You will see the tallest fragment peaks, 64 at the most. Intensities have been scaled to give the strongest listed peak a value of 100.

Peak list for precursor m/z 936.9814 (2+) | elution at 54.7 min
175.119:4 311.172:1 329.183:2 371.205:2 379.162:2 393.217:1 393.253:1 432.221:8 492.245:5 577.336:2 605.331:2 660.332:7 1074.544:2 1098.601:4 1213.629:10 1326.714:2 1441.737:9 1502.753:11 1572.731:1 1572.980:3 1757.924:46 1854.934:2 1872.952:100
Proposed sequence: DVRPSMLVVTDIDQER (secure)
Molecular formula: C78H133N23O28S; Calculated monoisotopic mass: 1871.9411 Da; Bonds covered: 8 of 15; Source protein: Putative dehydrogenase (yggP, A0A0B7GXW2); Position in protein: 200-215; Precursor neutral mass: 1871.948 Da
Peak labels: y1 at 175.12; b3 at 371.21; y3 at 432.22; y5 at 660.33; y9 at 1074.54; b10 at 1098.60; b11 at 1213.63; b12 at 1326.71; b13 at 1441.74; y13 at 1502.75; y15 at 1757.92; precursor at 1872.95

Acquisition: Sample details: organism: Treponema phagedenis; material: cell pellet. The protein sample was treated with trypsin for digestion. Mass spectrometer used: Q Exactive.